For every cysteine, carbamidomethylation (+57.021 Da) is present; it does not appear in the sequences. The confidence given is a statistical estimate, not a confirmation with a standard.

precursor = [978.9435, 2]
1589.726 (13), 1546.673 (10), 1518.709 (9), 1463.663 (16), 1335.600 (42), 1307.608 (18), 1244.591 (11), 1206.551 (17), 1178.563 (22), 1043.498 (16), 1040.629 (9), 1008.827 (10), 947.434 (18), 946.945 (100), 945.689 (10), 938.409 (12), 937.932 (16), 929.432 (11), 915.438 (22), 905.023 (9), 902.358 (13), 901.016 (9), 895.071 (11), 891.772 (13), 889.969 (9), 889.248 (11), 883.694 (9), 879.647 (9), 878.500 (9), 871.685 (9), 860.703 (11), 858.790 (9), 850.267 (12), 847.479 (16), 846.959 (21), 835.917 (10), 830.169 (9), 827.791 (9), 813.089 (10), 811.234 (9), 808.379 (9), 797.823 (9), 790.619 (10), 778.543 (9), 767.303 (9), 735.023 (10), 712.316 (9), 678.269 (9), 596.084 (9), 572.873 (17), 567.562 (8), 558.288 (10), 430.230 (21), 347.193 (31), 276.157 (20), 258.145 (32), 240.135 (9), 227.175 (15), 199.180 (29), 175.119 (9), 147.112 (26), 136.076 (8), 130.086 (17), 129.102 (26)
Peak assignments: 147.112 y1 | 276.157 y2 | 347.193 y3 | 915.438 b7 | 1043.498 b8 | 1206.551 b9 | 1335.600 b10 | 1463.663 b11 | 130.086 y1-NH3 | 258.145 y2-H2O | 430.230 y4-CH4SO | 558.288 y5-CH4SO | 129.102 a1 | 1178.563 a9 | 1307.608 a10 | 946.945 precursor-CH4SO 2+ | 136.076 Imm-Y
Leading candidate: [Carbamyl]-ILNEMRDQYEQM[Oxidation]AEK
Reliability: 0.25
Measured neutral mass: 1955.872 Da

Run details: Origin (species): Mus musculus. Conditions of this sample: material: keratinocytes; genotype: Cre-inducible TurboID-MAP3K1 transgenic. The peptides come from proteins digested with trypsin. Fragment spectra were generated by HCD and measured on Orbitrap Eclipse.